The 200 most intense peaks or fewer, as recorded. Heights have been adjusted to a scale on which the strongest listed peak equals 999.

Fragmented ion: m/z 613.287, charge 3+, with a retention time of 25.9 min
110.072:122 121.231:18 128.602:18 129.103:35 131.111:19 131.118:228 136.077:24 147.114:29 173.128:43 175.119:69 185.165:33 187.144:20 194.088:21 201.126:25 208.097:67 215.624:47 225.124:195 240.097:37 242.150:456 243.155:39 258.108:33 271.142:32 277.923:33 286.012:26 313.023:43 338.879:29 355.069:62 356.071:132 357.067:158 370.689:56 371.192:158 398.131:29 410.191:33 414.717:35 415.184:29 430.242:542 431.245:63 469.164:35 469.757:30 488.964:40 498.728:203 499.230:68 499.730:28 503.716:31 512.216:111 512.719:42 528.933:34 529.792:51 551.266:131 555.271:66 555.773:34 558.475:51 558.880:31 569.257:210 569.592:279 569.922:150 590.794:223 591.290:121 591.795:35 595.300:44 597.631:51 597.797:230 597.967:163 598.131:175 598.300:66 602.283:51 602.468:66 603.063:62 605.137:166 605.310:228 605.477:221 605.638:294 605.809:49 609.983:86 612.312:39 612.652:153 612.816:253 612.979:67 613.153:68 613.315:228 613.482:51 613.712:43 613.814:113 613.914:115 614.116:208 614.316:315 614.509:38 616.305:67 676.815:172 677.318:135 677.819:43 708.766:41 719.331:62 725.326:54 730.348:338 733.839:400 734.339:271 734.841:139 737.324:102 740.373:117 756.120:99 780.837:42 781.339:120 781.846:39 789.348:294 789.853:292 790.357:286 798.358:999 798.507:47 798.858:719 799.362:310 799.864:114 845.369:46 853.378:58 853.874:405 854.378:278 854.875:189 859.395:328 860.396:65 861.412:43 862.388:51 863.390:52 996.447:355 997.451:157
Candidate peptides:
#1 IQENGDALHENGEPSAR as its M+1 isotope [fairly confident]
Chemical formula: C74H117N25O30 | Monoisotopic mass: 1835.8398 Da | Matched intensity: 56% | Residues the ladder does not order: G5-D6, G12-E13, P14-A16
Fragment matches: y15^2 798.358, y15^2 iso1 798.858, y4 430.242, b2 242.150, y16-NH3^2 853.874, y14^2 733.839, y9 996.447, y7 730.348, y8 859.395, y15^2 iso2 799.362, y15-H2O^2 789.348, y15-H2O^2 iso1 789.853, y15-H2O^2 iso2 790.357, y16-NH3^2 iso1 854.378, y14^2 iso1 734.339, y11^2 590.794, y9^2 498.728, b2-NH3 225.124, y16-NH3^2 iso2 854.875, y13^2 676.815, b3 371.192, y9 iso1 997.451, y14^2 iso2 734.841, y13^2 iso1 677.318, imm(H) 110.072, y15^2 iso3 799.864, y1 175.119, y9^2 iso1 499.230, y6 616.305, y10^2 555.271, y8 iso1 860.396, y4 iso1 431.245, y16-H2O^2 853.378, y14-NH3^2 725.326, y16^2 862.388, y4^2 215.624, y13^2 iso2 677.819, b2 iso1 243.155, internal-QE-H2O 240.097, y10^2 iso1 555.773, internal-QE 258.108, y5-H2O^2 271.142, y9^2 iso2 499.730

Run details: The analysed material came from Homo sapiens. Fragmentation was carried out by HCD.